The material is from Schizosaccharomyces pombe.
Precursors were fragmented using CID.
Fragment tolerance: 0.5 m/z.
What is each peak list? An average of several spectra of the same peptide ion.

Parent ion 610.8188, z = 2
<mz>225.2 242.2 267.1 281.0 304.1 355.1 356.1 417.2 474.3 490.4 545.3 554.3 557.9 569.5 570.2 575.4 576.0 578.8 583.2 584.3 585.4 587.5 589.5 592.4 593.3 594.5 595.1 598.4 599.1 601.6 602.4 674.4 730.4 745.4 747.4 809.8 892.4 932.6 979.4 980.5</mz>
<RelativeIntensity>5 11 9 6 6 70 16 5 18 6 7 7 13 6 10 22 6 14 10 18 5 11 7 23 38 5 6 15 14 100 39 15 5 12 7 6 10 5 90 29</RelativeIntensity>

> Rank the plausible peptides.
IQSM[+15.9949]ASLGLER - 99%

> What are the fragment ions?
304.1 is y2 +ER, 417.2 is y3 +L, 474.3 is y4 +G, 587.5 is y5 +L, 674.4 is y6 +S, 745.4 is y7 +A, 892.4 is y8 +M[+15.9949], 979.4 is y9 +S, 490.4 is y9(2+), 554.3 is y10(2+) +Q, 242.2 is b2 +IQ, 747.4 is b7, 569.5 is y5-H2O, 545.3 is y10-H2O(2+), 225.2 is b2-NH3, 730.4 is b7-NH3, 601.6 is precursor-H2O(2+), 980.5 is y9 M+1

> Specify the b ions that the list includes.
b2 and b7.

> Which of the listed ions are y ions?
y2, y3, y4, y5, y6, y7, y8, y9 and y10.

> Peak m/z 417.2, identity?
At m/z 417.2: y3, corresponding to the last 3 residues (LER), charge 1+.

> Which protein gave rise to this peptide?
Protein phosphatase 1 regulatory subunit SDS22 (sds22, P22194), residues 50 to 60.